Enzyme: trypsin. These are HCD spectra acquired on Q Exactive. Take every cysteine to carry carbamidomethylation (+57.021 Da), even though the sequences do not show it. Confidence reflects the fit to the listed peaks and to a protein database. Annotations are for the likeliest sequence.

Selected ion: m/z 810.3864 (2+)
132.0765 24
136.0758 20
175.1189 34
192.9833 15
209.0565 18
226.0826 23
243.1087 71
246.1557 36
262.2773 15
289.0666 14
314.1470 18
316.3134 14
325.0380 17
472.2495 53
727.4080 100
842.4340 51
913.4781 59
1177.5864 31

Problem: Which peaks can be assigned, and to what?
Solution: 175.1189: y1, 246.1557: y2, 472.2495: y4, 727.4080: y7, 842.4340: y8, 913.4781: y9, 1177.5864: y11, 243.1087: b2, 314.1470: b3, 226.0826: b2-NH3, 136.0758: immonium Y

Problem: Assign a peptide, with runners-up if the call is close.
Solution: NQAETYAN(+0.98)GVVPEAR
Confidence: confident, 99%

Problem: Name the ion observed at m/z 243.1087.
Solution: Peak m/z 243.1087 -> b2: the first 2 residues (NQ), charge 1+.

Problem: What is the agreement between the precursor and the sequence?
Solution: The mass error is -0.3 ppm, as the calculated m/z is 810.3866.

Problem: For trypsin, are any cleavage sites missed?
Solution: No site was missed.

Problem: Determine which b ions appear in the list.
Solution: b2 and b3.